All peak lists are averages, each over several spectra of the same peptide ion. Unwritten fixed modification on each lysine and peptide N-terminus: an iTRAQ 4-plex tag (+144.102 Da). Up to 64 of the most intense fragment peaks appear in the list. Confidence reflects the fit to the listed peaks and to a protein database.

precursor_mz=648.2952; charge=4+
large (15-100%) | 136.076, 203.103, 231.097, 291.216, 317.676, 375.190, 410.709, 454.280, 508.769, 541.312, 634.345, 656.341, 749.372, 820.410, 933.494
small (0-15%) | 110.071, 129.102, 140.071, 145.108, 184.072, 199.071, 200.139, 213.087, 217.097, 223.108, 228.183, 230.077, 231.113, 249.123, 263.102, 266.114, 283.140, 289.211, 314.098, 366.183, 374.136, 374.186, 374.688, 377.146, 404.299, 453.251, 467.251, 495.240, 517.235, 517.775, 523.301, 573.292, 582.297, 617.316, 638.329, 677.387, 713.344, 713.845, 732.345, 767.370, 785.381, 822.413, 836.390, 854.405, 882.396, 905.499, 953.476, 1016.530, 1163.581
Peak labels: 291.216 (y1 +K); 454.280 (y2 +Y); 541.312 (y3 +S); 656.341 (y4 +D); 785.381 (y5 +E); 634.345 (b4); 317.676 (b4 2+); 749.372 (b5 +D); 375.190 (b5 2+); 820.410 (b6 +A); 410.709 (b6 2+); 933.494 (b7 +I); 467.251 (b7 2+); 517.775 (b8 2+ +T); 1163.581 (b9 +E); 582.297 (b9 2+); 713.344 (b11 2+ +FD); 523.301 (y3-H2O); 638.329 (y4-H2O); 767.370 (y5-H2O); 854.405 (y6-H3PO4); 953.476 (y7-H3PO4); 617.316 (b4-NH3); 732.345 (b5-NH3); 366.183 (b5-H2O 2+); 1016.530 (b8-H2O); 508.769 (b8-H2O 2+); 573.292 (b9-H2O 2+); 905.499 (a7); 203.103 (int TE-CO); 213.087 (int TE-H2O); 230.077 (int DN); 231.097 (int TE); 263.102 (int FD); 377.146 (int FDN); 136.076 (imm(Y)); 145.108 (tag ion); 713.845 (b11 2+ isotope)
Suggested sequence: RAFDDAITEFDNVS[Phospho]EDSYK, 0.99
Mods: phosphorylation on S14
Monoisotopic mass: 2589.1516 Da
Matched intensity: 85%
Bonds covered: 12 of 18
Protein's organism: Plasmodium falciparum
Order not fixed by the main ion series: R1-D4, F10-D11, N12-S14

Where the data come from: The sample material stems from Plasmodium falciparum. Ion dissociation was performed by HCD.